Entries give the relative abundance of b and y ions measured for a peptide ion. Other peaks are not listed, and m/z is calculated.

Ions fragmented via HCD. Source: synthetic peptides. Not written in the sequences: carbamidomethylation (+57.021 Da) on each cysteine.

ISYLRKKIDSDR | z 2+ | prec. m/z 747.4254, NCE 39
175.1190 100 y1
201.1234 10 b2
290.1459 6 y2
364.1867 8 b3
377.1779 88 y3
477.2708 2 b4
492.2049 10 y4
605.2889 12 y5
633.3719 10 b5
647.3673 2 y10^2
660.3695 4 b11^2
690.8834 4 y11^2
733.3839 17 y6
761.4669 6 b6
861.4789 23 y7
889.5618 10 b7
1002.6459 2 b8
1117.6729 38 b9
1319.7318 27 b11

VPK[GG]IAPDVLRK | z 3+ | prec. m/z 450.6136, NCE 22
147.1128 3 y1
197.1284 6 b2
258.1868 57 y4^2
303.2139 4 y2
312.1974 10 b5^2
360.7238 4 b6^2
364.2267 79 y6^2
399.7452 10 y7^2
416.2980 27 y3
439.2664 9 b3
456.2873 9 y8^2
467.7715 3 b8^2
515.3664 16 y4
524.3135 10 b9^2
552.3504 12 b4
577.3562 28 y9^2
602.3641 6 b10^2
623.3875 46 b5
625.8826 100 y10^2
630.3933 21 y5
727.4461 30 y6
798.4832 4 y7
835.4672 28 b7

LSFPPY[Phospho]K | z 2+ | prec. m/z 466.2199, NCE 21
147.1128 3 y1
201.1234 22 b2
292.6276 8 y4^2
348.1918 4 b3
366.1618 64 y5^2
409.6779 2 y6^2
487.1952 15 y3
584.2480 100 y4
731.3164 32 y5
818.3484 19 y6